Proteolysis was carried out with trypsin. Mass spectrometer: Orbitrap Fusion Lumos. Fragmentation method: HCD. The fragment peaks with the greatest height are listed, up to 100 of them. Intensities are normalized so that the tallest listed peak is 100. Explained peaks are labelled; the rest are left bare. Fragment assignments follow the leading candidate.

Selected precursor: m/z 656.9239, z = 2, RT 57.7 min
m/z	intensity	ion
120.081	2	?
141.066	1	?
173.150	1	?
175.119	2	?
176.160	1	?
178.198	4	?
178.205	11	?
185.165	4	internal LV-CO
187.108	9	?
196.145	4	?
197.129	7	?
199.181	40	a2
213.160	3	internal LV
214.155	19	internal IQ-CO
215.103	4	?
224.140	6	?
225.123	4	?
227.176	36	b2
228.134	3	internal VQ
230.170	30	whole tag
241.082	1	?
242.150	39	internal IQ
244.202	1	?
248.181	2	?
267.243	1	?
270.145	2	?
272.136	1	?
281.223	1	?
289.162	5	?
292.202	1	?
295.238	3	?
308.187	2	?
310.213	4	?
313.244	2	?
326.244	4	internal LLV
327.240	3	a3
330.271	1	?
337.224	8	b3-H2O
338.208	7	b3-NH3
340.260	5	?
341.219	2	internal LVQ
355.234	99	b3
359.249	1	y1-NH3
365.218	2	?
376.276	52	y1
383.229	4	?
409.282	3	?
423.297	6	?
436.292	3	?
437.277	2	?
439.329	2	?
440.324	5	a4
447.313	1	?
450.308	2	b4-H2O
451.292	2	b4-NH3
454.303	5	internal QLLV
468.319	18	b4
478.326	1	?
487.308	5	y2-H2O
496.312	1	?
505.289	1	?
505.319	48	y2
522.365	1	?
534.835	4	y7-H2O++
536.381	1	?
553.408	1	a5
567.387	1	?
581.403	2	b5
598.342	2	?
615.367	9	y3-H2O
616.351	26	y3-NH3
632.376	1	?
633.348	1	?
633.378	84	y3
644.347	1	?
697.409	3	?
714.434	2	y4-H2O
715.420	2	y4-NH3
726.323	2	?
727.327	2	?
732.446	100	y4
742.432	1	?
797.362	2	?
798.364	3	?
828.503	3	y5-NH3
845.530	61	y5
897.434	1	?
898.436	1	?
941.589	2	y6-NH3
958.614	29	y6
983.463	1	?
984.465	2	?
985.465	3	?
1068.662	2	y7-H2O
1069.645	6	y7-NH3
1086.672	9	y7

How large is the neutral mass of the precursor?
Subtract 1.00728 from the m/z and multiply the result by 2: 1311.833 Da.

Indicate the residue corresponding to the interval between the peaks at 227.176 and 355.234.
The spacing of 128.058 matches glutamine (Q), whose residue mass is 128.059.

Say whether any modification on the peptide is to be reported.
Yes. Present: a TMT 6/10/11-plex tag on K9.

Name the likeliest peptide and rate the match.
IIQLLVQEK[TMT6plex]
Match confidence: confident, 99%